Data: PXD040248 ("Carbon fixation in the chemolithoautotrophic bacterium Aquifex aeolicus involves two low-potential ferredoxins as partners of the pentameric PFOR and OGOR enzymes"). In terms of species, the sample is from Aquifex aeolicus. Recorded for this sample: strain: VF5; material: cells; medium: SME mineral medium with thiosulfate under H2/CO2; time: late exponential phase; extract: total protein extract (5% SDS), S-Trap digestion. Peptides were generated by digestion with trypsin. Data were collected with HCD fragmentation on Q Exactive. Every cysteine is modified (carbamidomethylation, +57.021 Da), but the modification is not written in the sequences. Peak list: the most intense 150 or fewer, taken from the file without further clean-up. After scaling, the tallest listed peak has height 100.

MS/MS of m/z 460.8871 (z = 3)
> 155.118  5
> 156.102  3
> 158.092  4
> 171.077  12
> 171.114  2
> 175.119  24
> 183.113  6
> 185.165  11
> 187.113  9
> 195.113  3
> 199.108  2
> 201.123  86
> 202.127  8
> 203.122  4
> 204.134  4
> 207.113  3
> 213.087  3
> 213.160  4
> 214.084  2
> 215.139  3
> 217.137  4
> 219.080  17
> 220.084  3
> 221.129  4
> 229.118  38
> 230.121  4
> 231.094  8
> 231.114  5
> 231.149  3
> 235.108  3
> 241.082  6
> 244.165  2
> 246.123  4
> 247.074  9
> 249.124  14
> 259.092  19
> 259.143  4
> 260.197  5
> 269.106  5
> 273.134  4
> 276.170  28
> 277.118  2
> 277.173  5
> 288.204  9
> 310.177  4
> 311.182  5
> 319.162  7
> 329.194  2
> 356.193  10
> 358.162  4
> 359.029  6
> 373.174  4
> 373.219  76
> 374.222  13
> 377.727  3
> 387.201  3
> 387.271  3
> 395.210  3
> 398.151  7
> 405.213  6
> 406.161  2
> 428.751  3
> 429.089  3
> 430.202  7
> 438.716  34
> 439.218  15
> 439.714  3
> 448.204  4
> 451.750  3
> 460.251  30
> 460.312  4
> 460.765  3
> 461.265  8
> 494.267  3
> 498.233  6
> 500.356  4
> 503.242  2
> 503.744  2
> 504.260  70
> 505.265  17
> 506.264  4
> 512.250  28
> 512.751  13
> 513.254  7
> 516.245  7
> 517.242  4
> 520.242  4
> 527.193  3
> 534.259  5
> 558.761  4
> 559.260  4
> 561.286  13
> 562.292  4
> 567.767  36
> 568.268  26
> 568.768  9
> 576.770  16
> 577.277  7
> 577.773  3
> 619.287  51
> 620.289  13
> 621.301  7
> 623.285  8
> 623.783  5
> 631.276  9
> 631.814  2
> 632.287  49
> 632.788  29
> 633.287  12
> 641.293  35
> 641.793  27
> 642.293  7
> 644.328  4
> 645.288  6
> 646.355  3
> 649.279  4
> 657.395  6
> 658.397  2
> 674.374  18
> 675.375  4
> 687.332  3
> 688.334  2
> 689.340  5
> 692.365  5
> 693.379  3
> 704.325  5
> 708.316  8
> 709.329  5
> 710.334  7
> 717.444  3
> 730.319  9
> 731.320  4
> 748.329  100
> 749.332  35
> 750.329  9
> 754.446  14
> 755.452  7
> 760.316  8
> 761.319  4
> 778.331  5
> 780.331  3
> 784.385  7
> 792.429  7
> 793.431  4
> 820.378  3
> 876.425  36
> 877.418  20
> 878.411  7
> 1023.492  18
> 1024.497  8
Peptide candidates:
- VEEFKEDMPTR | 99%
Mods: none
Elemental formula: C59H93N15O21S
Mass error: +0.3 ppm
Intensity explained: 68%
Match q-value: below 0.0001
Protein match: Transketolase (tkt, O67642)
Position in protein: 370-380
Protein's organism: Aquifex aeolicus
Neutral mass: 1379.639 Da
Stretches of unproven order: none
Fragment assignments: {"158.092": "y1-17", "171.114": "internal PT-28", "175.119": "y1", "187.113": "y3^2+", "199.108": "internal PT", "201.123": "a2", "202.127": "a2 isotope", "229.118": "b2", "230.121": "b2 isotope", "241.082": "internal EE-18", "249.124": "internal EF-28", "259.092": "internal EE", "259.143": "y2-17", "276.170": "y2", "277.118": "internal EF", "277.173": "y2 isotope", "356.193": "y3-17", "358.162": "b3", "373.174": "b6-17^2+", "373.219": "y3", "374.222": "y3 isotope", "387.201": "internal EFK-18", "405.213": "internal EFK", "406.161": "internal EEF", "438.716": "y7^2+", "439.218": "y7^2+ isotope", "503.242": "y8-18^2+", "503.744": "y8-18^2+ isotope", "504.260": "y4", "505.265": "y4 isotope", "506.264": "y4 2nd isotope", "512.250": "y8^2+", "512.751": "y8^2+ isotope", "513.254": "y8^2+ 2nd isotope", "520.242": "internal FKED", "534.259": "internal EEFK", "567.767": "y9-18^2+", "568.268": "y9-18^2+ isotope", "568.768": "y9-18^2+ 2nd isotope", "576.770": "y9^2+", "577.277": "y9^2+ isotope", "619.287": "y5", "620.289": "y5 isotope", "632.287": "y10-18^2+", "632.788": "y10-18^2+ isotope", "633.287": "y10-18^2+ 2nd isotope", "641.293": "y10^2+", "641.793": "y10^2+ isotope", "642.293": "y10^2+ 2nd isotope", "730.319": "y6-18", "731.320": "y6-18 isotope", "748.329": "y6", "749.332": "y6 isotope", "750.329": "y6 2nd isotope", "876.425": "y7", "1023.492": "y8", "1024.497": "y8 isotope"}
Likely co-fragmented peptide: DMILEDGK (2+), giving y2 204.134, b2 247.074, y3 319.162, y4 448.204, y5 561.286, y6 674.374